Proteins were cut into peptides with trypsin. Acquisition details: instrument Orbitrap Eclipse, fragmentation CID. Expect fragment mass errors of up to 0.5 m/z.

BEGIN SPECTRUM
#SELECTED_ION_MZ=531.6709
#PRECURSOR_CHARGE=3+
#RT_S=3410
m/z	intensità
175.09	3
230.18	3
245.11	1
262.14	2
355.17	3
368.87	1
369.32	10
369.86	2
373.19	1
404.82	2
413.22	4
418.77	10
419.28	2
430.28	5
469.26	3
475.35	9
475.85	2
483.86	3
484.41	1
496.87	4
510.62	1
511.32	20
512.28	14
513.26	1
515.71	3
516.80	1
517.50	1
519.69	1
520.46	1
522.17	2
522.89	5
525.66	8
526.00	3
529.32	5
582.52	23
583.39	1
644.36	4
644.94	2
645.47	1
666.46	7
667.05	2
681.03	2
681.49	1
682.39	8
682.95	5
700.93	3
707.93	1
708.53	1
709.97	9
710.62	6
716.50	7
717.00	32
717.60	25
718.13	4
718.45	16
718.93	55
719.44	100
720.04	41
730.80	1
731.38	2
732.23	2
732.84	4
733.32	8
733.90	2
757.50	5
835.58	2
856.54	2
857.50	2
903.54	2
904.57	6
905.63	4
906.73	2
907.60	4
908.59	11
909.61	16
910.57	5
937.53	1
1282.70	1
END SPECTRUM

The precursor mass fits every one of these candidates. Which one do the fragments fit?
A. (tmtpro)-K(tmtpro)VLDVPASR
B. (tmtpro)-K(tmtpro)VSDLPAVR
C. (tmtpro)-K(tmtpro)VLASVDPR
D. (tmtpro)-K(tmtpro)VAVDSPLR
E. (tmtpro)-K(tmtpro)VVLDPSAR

Result: A, (tmtpro)-K(tmtpro)VLDVPASR.

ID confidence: near certain
Peak assignments: y1 175.09, y2 262.14, y4 430.28, y5 529.32, y6 644.36, y7 757.50, y8 856.54, b1^2 369.32, b2^2 418.77, b3^2 475.35, b5^2 582.52, b7^2 666.46, b8^2 709.97, y4-NH3 413.22, y5-H2O 511.32